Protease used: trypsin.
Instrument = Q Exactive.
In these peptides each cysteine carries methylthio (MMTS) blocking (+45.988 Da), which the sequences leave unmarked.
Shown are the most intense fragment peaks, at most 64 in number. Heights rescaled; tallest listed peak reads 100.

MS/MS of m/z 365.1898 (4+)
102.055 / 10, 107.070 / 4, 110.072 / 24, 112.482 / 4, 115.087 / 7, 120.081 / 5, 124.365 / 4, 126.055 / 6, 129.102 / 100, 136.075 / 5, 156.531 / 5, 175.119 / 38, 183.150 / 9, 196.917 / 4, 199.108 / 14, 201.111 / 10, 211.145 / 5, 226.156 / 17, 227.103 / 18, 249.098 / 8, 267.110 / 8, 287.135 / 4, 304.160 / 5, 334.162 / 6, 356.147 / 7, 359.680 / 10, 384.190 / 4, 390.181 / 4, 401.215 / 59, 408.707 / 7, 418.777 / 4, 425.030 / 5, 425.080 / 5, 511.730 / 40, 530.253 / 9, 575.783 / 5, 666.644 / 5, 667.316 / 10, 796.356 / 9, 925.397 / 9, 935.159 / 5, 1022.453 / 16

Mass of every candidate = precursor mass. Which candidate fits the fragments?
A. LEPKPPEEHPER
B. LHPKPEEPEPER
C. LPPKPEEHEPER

Result: C, LPPKPEEHEPER. The b and y ion matches total 7 for A, 5 for B and 14 for C.

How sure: very high
Peaks accounted for: y3+ 401.215 | y8++ 511.730 | y1+ 175.119 | imm H 110.072 | int PE 227.103 | int PK 226.156 | y8+ 1022.453 | int PE-CO 199.108 | imm E 102.055 | y3++ 201.111 | y5+ 667.316 | a2+ 183.150 | y4+ 530.253 | y7+ 925.397 | y6+ 796.356 | int EH 267.110 | int EH-H2O 249.098 | int PEE 356.147 | y5++ 334.162 | b2+ 211.145 | y9++ 575.783 | y2+ 304.160 | y2-NH3+ 287.135 | y9+++ 384.190